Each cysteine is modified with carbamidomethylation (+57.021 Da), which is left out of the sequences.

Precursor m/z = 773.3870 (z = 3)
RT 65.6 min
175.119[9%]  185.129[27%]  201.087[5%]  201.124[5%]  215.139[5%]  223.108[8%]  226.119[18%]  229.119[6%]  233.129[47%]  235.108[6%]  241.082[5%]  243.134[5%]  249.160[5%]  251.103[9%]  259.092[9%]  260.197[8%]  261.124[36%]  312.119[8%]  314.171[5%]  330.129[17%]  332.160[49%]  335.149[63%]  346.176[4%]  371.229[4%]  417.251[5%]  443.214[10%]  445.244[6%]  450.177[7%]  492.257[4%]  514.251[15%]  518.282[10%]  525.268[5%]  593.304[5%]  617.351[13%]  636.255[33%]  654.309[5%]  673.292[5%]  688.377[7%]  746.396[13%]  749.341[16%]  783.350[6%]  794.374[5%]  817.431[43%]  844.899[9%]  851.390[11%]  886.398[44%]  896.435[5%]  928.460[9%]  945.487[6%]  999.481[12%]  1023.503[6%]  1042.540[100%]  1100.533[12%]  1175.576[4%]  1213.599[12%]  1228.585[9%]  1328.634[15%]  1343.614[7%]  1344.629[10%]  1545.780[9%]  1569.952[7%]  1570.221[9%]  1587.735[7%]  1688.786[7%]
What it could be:
#1 AIEEAISYLDGNPQAEVEELK 99%
Mods: none | Chemical formula: C101H160N24O38 | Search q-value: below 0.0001 | Neutral mass: 2317.139 Da
Matched peaks:
ion	m/z
y(9)	1042.540
y(7)	817.431
b(2)	185.129
internal-EEA	330.129
y(12)	1328.634
b(5)	514.251
y(6)	746.396
y(5)	617.351
y(11)	1213.599
b(4)	443.214
y(4)	518.282
y(8)-NH3	928.460
internal-EEA-H2O	312.119
y(2)	260.197
y(8)	945.487
b(3)	314.171
internal-PQAEVE	654.309
y(14)-NH3++	794.374
internal-PQAEV	525.268
y(3)-H2O	371.229

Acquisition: The sample under study is from Schistosoma mansoni. Recorded for this sample: material: esophageal fragment; time: adult, 45 days after mouse infection. Proteins were proteolysed with trypsin.